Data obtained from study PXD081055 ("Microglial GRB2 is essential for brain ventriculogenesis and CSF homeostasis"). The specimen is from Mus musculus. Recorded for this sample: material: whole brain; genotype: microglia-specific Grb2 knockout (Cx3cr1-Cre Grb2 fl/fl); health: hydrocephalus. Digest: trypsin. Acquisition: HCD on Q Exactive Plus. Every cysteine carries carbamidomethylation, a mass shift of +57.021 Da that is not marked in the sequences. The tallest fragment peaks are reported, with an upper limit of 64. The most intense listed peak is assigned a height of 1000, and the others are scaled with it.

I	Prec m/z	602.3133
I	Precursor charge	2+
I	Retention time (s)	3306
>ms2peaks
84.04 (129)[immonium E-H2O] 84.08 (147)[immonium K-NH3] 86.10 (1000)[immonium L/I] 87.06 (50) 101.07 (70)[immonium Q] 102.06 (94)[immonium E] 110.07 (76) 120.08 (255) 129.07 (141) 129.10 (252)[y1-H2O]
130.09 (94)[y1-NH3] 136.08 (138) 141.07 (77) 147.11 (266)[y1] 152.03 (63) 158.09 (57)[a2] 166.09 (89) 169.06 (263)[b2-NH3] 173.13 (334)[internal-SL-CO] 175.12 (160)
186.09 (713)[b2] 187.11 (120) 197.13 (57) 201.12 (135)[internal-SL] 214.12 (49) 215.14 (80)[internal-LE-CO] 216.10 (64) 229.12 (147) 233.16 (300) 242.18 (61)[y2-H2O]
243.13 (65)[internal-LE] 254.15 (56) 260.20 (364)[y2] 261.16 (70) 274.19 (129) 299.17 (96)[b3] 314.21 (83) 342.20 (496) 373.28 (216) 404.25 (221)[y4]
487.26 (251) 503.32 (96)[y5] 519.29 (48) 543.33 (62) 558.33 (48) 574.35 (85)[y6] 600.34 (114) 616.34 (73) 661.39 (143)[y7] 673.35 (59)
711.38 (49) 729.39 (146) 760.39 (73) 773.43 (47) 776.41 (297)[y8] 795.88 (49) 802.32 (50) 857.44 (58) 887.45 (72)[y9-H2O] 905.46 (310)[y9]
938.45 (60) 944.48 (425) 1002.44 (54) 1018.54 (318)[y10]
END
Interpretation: GQLEDSAVGSLK - near certain, 99%
Modified residues: none | Formula: C50H86N14O20 | Calculated mass: 1202.6143 Da | Mass error: -1.9 ppm | Intensity explained: 56% | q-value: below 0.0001 | Protein: Sorting nexin-16 (Snx16, Q8C080) | Residues whose order the peaks leave open: G1-Q2, G9-S10